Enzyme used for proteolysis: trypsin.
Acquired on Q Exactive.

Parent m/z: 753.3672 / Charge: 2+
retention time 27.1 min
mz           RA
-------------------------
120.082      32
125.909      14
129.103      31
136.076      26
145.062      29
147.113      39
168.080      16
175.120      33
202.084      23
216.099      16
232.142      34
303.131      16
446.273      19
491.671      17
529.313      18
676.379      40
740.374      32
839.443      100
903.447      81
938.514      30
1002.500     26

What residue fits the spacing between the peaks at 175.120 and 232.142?
gap=57.022; residue=glycine (G); residue mass=57.021

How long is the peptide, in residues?
Length: 14 residues.

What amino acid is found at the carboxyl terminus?
R, that is, arginine.

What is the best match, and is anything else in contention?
{"SGGSSQVYFM[Oxidation]TLGR": "99%"}

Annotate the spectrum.
y7-CH4SO 839.443; y7 903.447; y6-CH4SO 676.379; y2 232.142; y1 175.120; Imm-F 120.082; y6 740.374; y8-CH4SO 938.514; b2 145.062; y8 1002.500; Imm-Y 136.076; b3 202.084; y4 446.273; y5-CH4SO 529.313; int SQ 216.099; int SSQ 303.131

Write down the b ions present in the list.
b2 and b3.

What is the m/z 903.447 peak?
The peak at m/z 903.447 is the ion y7, which here means the last 7 residues (YFMTLGR), charge 1+.

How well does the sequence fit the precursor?
Calculated m/z 753.3563 implies an error of +14.5 ppm.

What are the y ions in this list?
y1, y2, y4, y6, y7 and y8.